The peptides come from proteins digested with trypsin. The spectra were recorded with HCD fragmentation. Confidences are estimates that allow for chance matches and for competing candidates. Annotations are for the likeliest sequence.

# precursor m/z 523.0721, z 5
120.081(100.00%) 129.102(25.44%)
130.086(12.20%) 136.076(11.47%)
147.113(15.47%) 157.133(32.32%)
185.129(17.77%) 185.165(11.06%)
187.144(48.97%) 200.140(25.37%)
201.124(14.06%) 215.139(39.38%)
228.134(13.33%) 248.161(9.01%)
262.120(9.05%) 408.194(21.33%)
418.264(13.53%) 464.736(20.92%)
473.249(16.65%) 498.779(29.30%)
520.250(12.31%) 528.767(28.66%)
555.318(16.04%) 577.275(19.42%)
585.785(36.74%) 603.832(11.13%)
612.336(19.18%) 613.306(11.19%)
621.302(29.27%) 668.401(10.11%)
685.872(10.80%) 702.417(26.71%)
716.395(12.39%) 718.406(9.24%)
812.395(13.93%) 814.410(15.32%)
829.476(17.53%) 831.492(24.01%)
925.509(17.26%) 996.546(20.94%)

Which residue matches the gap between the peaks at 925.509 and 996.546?
A difference of 71.037 is observed; it matches alanine (A), residue mass 71.037.

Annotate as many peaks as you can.
m/z 120.081: F immonium
m/z 129.102: y1-H2O
m/z 130.086: y1-NH3
m/z 136.076: Y immonium
m/z 147.113: y1
m/z 157.133: internal LA-CO
m/z 185.129: internal LA
m/z 187.144: internal LT-CO
m/z 200.140: internal NL-CO
m/z 201.124: y4-NH3 2+
m/z 215.139: internal LT
m/z 228.134: internal NL
m/z 248.161: y2
m/z 262.120: internal FN
m/z 408.194: b7 2+
m/z 418.264: y4
m/z 464.736: b8 2+
m/z 498.779: y9 2+
m/z 520.250: b9-NH3 2+
m/z 528.767: b9 2+
m/z 555.318: y10 2+
m/z 577.275: b10-NH3 2+
m/z 585.785: b10 2+
m/z 603.832: y11-NH3 2+
m/z 612.336: y11 2+
m/z 621.302: b11 2+
m/z 668.401: y6
m/z 685.872: y12 2+
m/z 925.509: y8
m/z 996.546: y9

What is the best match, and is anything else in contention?
KSNAHYNLQNAFNLAEQHLGLTK
Est. probability: 99%